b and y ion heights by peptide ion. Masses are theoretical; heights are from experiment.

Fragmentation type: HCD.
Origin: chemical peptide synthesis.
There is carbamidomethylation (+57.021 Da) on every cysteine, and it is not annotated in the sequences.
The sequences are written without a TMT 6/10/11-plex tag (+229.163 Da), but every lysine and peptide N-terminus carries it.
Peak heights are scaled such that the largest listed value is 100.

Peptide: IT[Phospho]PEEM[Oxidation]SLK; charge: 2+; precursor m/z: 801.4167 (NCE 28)
343.2543  29% b1+; 376.2757  24% y1+; 489.3598  6% y2+; 524.2683  66% b2+;
539.7863  1% y7++; 576.3918  10% y3+; 723.4272  5% y4+; 750.3636  5% b4+;
852.4698  5% y5+; 879.4062  4% b5+; 1026.4417  1% b6+; 1078.5652  100% y7+;
1226.5577  2% b8+; 1259.5792  2% y8+

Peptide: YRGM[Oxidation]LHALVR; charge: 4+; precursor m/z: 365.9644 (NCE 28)
175.1190  30% y1+; 194.1394  3% y3++; 229.6579  10% y4++; 274.1874  76% y2+;
298.1874  12% y5++; 303.6817  7% b3++; 335.1830  29% b6+++; 354.7294  5% y6++;
358.8621  6% b7+++; 377.1994  12% b4++; 387.2714  100% y3+; 393.2336  4% b1+;
396.5567  1% b8+++; 433.7414  15% b5++; 458.3085  85% y4+; 502.2709  40% b6++;
537.7894  8% b7++; 594.3315  1% b8++; 595.3674  3% y5+

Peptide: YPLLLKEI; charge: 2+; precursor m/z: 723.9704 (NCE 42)
366.2469  10% y4++; 393.2336  100% b1+; 490.2863  13% b2+; 593.9019  5% b6++;
603.3704  28% b3+; 618.4024  40% y3+; 658.4232  3% b7++; 716.4544  27% b4+;
731.4865  31% y4+; 829.5385  11% b5+; 844.5705  19% y5+; 957.6546  8% y6+;
1054.7074  40% y7+

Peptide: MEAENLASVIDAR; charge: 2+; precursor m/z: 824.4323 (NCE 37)
175.1190  22% y1+; 246.1561  100% y2+; 361.2107  11% b1+; 474.2671  2% y4+;
490.2533  18% b2+; 561.2904  9% b3+; 660.3675  3% y6+; 690.3330  13% b4+;
731.4046  4% y7+; 804.3759  25% b5+; 844.4887  3% y8+; 917.4600  12% b6+;
958.5316  5% y9+; 988.4971  10% b7+; 1075.5292  8% b8+; 1087.5742  3% y10+;
1158.6113  8% y11+; 1174.5975  2% b9+; 1287.6539  7% y12+; 1402.7085  7% b11+;
1473.7456  3% b12+